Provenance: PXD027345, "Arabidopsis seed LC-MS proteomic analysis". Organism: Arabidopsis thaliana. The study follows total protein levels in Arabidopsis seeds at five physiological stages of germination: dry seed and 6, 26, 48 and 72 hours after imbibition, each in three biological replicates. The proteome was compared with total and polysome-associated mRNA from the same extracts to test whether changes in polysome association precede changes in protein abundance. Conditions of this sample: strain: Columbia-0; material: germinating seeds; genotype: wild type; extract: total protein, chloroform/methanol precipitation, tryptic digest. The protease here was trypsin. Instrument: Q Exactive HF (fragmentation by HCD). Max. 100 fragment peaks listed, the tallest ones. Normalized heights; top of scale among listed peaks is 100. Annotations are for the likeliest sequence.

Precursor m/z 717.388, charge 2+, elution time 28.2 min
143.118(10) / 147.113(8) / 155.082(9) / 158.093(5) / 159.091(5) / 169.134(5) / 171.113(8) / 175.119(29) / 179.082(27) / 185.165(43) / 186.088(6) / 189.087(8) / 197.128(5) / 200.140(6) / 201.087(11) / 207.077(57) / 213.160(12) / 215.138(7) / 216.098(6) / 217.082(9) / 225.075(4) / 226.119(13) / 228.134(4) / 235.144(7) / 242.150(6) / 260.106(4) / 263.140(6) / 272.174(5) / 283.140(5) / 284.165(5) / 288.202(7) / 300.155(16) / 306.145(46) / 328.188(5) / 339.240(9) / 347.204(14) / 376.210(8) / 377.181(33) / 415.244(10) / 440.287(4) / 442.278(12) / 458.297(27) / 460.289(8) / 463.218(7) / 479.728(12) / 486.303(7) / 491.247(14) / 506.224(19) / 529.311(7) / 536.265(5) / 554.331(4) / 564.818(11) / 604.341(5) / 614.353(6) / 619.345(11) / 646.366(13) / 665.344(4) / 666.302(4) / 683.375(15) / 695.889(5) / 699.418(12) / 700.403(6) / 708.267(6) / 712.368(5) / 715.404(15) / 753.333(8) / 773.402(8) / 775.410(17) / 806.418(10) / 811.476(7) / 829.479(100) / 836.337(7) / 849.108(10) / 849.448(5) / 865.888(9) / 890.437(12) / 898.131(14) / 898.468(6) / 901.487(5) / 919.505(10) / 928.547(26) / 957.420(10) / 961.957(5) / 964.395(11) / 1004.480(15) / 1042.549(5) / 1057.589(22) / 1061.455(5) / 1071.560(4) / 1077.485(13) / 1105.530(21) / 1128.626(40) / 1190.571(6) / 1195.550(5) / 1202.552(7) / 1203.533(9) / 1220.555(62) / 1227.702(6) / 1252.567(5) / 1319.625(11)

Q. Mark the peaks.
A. {"147.113": "y1", "179.082": "a1", "207.077": "b1", "216.098": "int(GSA)", "300.155": "int(VAE)", "306.145": "b2", "339.240": "int(PLK)", "377.181": "b3", "415.244": "y8^2", "491.247": "y5", "506.224": "b4", "554.331": "int(PLKGSA)", "564.818": "y11^2", "614.353": "y12^2", "619.345": "y6", "715.404": "y7-NH3", "811.476": "y8-H2O", "829.479": "y8", "928.547": "y9", "1057.589": "y10", "1128.626": "y11", "1227.702": "y12"}

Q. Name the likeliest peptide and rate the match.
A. (+43.01)-YVAEVPLKGSAEK
Confidence: fairly high

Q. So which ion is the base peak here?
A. m/z 829.479, ion y8, the last 8 residues (PLKGSAEK), charge 1+.

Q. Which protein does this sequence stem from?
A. F10B6.35 (Q9LQT7), residues 413 to 425; number of other genes with the same peptide: 5.